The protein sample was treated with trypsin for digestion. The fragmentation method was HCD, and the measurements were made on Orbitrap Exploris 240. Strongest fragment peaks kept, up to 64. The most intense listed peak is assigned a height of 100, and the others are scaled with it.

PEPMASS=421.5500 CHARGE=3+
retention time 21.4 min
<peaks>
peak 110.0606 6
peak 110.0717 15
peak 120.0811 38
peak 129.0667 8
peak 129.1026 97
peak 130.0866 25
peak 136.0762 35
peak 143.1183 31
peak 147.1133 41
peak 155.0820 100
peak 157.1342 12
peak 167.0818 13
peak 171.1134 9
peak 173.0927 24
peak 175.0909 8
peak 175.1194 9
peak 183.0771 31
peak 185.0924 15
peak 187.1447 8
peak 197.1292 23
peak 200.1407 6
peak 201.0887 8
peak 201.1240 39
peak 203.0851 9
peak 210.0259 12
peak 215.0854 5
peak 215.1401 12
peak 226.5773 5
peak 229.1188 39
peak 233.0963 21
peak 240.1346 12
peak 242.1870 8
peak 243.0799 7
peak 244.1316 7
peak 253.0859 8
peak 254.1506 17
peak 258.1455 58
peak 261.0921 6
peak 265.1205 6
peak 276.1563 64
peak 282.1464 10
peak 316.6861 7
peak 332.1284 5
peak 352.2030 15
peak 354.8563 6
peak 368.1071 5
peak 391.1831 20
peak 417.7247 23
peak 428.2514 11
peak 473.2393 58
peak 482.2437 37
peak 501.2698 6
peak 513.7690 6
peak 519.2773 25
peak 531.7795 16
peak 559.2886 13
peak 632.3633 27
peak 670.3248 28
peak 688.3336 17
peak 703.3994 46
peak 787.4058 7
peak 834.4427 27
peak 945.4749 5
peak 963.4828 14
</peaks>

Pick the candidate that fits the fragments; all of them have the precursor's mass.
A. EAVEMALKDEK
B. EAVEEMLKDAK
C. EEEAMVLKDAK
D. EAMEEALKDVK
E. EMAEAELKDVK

The answer is A, EAVEMALKDEK. Matching b and y ions: 14 for A, 7 for B, 1 for C, 4 for D and 3 for E.

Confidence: near certain
Assignments:
y1-H2O 129.1026
y1-NH3 130.0866
AV-CO internal 143.1183
y1 147.1133
AV internal 171.1134
a2 173.0927
MA-CO internal 175.0909
b2-H2O 183.0771
b2 201.0887
VE-CO internal 201.1240
MA internal 203.0851
VE internal 229.1188
EM-CO internal 233.0963
LK internal 242.1870
EM-H2O internal 243.0799
KD internal 244.1316
y2-H2O 258.1455
EM internal 261.0921
y2 276.1563
b3-H2O 282.1464
y5++ 316.6861
EMA internal 332.1284
y6++ 352.2030
y9+++ 354.8563
y3 391.1831
y7++ 417.7247
ALKD internal 428.2514
y8-H2O++ 473.2393
y8++ 482.2437
y4-H2O 501.2698
y4 519.2773
y9++ 531.7795
y5 632.3633
y6 703.3994
y7 834.4427
y8-H2O 945.4749
y8 963.4828